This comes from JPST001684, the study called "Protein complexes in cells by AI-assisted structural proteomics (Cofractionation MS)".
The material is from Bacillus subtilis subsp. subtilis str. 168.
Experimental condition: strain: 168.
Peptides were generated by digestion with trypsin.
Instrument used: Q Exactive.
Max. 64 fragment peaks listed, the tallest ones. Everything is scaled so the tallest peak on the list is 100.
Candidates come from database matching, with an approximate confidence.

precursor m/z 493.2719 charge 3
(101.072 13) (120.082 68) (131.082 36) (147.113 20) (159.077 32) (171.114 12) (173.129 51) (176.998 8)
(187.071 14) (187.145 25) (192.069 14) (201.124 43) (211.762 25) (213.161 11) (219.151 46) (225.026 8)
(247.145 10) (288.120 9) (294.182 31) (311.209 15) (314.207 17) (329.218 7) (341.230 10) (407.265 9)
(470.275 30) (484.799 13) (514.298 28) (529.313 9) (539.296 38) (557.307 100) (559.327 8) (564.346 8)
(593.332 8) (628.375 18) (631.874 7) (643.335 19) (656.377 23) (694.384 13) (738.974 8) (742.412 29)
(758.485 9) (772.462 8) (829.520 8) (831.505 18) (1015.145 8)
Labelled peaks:
mz,ion
557.307,b5
120.082,immonium F
539.296,b5-H2O
294.182,y2
470.275,b4
656.377,b6
147.113,y1
101.072,immonium Q
694.384,y6
341.230,b3
407.265,y3
529.313,a5
288.120,internal AES
593.332,y5
First choice: RLAESVQTGEIFK (99%)
PTMs: none; Monoisotopic mass: 1476.7936 Da; Matched intensity: 40%; Backbone bonds with an ion: 9 of 12; Taxon: Bacillus subtilis; Neutral mass: 1476.794 Da; Order taken from the database: R1-A3, G9-E10